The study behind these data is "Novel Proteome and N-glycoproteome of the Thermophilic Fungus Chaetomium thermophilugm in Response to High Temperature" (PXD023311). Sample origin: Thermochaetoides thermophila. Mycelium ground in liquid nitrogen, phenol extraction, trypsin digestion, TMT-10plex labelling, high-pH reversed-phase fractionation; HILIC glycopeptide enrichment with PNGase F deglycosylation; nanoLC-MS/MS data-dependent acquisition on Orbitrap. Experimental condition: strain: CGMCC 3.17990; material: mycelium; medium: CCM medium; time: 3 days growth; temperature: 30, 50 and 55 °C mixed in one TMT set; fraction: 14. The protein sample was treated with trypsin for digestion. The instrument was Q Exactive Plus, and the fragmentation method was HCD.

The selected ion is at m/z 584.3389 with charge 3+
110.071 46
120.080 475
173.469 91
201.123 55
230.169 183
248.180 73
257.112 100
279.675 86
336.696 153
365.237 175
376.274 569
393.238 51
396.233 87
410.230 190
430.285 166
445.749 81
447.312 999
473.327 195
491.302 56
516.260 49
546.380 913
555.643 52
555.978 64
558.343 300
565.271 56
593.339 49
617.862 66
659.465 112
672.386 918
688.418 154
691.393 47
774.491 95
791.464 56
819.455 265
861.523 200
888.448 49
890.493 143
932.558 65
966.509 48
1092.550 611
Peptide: [TMT6plex]-SIQNFASDIVAK[TMT6plex]
Est. probability: 99%
PTMs: a TMT 6/10/11-plex tag on the N-terminus and a TMT 6/10/11-plex tag on K12
Formula: C73[13C]8H133N17[15N]2O23
Monoisotopic mass: 1750.0031 Da
Intensity explained: 75%
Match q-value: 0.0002
Protein: cystathionine gamma-synthase (CTHT_0048260, G0SAY7)
Fragment assignments: 376.27 (y1) | 447.31 (y2) | 546.38 (y3) | 659.47 (y4) | 774.49 (y5) | 861.52 (y6) | 932.56 (y7) | 430.29 (b2) | 558.34 (b3) | 672.39 (b4) | 819.46 (b5) | 890.49 (b6) | 1092.55 (b8) | 791.46 (a5) | 120.08 (immonium F) | 230.17 (cleaved tag)